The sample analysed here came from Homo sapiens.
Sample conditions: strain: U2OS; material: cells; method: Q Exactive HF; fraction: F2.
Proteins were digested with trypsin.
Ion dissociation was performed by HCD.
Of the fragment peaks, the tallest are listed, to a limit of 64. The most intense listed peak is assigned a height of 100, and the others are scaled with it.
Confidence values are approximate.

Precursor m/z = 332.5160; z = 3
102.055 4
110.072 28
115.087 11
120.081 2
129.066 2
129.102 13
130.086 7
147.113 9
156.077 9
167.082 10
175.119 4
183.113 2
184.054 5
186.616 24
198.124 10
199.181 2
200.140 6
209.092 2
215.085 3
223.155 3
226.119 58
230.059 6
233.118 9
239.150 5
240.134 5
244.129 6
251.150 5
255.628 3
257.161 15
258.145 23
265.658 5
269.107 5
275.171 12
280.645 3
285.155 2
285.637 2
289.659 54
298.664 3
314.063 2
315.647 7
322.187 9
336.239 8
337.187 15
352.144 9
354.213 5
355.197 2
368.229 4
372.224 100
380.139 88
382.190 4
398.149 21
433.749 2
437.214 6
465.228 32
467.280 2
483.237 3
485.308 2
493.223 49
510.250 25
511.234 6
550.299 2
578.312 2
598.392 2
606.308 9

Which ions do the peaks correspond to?
372.224 y3
380.139 b3-H2O
226.119 int(PQ)
493.223 b4-H2O
110.072 imm. H
186.616 y3^2
258.145 y2-NH3
398.149 b3
257.161 y2-H2O
129.102 y1-H2O
275.171 y2
198.124 int(PQ-CO)
606.308 b5-H2O
147.113 y1
130.086 y1-NH3
511.234 b4
269.107 int(MH)
251.150 int(HI)
354.213 y3-H2O
368.229 y6^2
382.190 int(MHI)
102.055 a1
223.155 int(HI-CO)
483.237 a4
598.392 y5
433.749 y7^2
485.308 y4
355.197 y3-NH3

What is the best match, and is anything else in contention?
EMHIIPQK
Confidence: 0.99
Also possible: nothing close

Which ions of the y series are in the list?
y1, y2, y3, y4, y5, y6 and y7.